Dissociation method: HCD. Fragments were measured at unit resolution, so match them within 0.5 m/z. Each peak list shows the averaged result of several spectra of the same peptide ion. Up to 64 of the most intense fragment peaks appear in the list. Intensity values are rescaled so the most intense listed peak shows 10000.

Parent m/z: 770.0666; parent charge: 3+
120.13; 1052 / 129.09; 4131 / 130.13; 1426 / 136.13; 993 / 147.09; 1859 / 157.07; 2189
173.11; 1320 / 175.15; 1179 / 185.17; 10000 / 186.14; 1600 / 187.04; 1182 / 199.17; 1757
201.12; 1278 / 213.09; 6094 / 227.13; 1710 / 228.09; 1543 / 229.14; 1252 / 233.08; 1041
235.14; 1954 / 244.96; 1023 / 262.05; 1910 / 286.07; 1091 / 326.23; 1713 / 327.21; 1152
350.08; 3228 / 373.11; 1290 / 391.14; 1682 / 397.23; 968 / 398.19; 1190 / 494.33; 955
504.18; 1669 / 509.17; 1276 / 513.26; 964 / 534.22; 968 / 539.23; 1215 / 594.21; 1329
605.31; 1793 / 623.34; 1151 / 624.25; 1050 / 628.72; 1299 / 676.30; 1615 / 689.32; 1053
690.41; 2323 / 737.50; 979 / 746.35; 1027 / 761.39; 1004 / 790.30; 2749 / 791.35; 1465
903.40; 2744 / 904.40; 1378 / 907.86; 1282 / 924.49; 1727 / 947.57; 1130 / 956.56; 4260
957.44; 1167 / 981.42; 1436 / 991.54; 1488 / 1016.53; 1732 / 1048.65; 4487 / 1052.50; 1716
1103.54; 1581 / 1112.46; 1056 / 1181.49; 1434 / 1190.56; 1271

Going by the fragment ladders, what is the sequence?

The uncharged mass of the precursor at m/z 770.0666 (3+) is 2307.178 Da.

y ions read from the C-terminal end; the starting point is water plus a proton (19.018):
y1 147.09: +128.07 = K/Q
y2 262.05: +114.96 = D
y3 391.14: +129.09 = E
y4 504.18: +113.04 = L/I
y5 605.31: +101.13 = T
y6 676.30: +70.99 = A
y7 790.30: +114.00 = N
y8 903.40: +113.10 = L/I
y9 1016.53: +113.13 = L/I
y10 1103.54: +87.01 = S
y11 1190.56: +87.02 = S
Taking the last y ion from MH+ leaves 1117.63 = an unresolved gap

We read the b series from the N-terminus, starting from a proton (1.007):
b2 213.09: +212.08 = a gap (could be D + P, or L/I + V, in either order)
b3 326.23: +113.14 = L/I
b4 397.23: +71.00 = A
b5 494.33: +97.10 = P
b7 746.35: +252.02 = a gap (could be D + H, in either order)

Joining the ladders at b 746.35 and y 1190.56: 372.28 = a mass that would fit W + W

That gives [gap 212.08]LAP[gap 252.02][gap 372.28]SSLLNATLED(K/Q); these steps do not settle the rest. L stands for leucine or isoleucine, which have the same mass.

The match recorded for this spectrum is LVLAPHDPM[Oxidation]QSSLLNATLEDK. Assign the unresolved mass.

- LV: calculated 212.152, observed 212.08
- HD: calculated 252.086, observed 252.02
- PM[Oxidation]Q: calculated 372.147, observed 372.28
Total: 2307.178 Da calculated, 2307.178 Da from the precursor.

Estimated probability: 99%
Ions assigned: a2 = 185.17, b2 = 213.09, y19 2+ = 1048.65, y17 2+ = 956.56, y1-H2O = 129.09, y7 = 790.30, y8 = 903.40, y2 = 262.05, y1 = 147.09, y5 = 605.31, y9 = 1016.53, b3 = 326.23, y3 = 391.14, y4 = 504.18, y6 = 676.30, y10 = 1103.54, y7 M+1 = 791.35, y8 M+1 = 904.40, b11-H2O 2+ = 594.21, y3-H2O = 373.11, y16 2+ = 907.86, y11 = 1190.56, b7 = 746.35, b4 = 397.23, b5 = 494.33